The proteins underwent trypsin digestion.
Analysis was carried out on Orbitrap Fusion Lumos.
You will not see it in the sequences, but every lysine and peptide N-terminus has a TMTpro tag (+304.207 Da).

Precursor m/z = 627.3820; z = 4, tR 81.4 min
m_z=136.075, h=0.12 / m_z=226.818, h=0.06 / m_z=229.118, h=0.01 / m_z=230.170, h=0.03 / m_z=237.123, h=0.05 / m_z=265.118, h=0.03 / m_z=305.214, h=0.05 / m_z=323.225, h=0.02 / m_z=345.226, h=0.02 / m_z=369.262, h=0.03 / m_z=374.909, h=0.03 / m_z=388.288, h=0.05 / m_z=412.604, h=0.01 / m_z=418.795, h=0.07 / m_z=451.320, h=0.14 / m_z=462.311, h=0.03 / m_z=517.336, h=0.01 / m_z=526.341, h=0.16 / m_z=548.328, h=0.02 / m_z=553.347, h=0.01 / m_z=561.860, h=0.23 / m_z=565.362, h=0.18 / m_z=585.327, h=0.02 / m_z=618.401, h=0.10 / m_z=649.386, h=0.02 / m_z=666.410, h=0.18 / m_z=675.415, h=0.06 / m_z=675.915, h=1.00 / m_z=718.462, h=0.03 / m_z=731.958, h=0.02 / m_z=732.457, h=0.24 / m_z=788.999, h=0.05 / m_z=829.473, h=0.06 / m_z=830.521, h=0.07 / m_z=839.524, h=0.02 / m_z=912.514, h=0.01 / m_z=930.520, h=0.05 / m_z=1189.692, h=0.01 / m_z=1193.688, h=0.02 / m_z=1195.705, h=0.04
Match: KVSQALDILTYTNK (0.99)
Modifications: only the fixed ones
Chemical formula: C95[13C]21H195N21[15N]6O32
Precursor mass error: +0.0 ppm
Intensity explained: 87%
Bonds covered: 13 of 13
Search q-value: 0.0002
Order taken from the database: none
Peak identities: 675.915 b7 2+, 732.457 b8 2+, 561.860 b5 2+, 666.410 y3, 565.362 y2, 526.341 b4 2+, 451.320 y1, 136.075 imm(Y), 618.401 b6 2+, 418.795 b2 2+, 830.521 b10-H2O 2+, 829.473 y4, 930.520 y5, 237.123 int(TY-CO), 788.999 b9 2+, 305.214 cleaved tag, 462.311 b3 2+, 265.118 int(TY), 369.262 b1 2+, 649.386 y3-NH3, 839.524 b10 2+, 912.514 y5-H2O, 517.336 b4-H2O 2+, 553.347 b5-NH3 2+, 229.118 int(LD)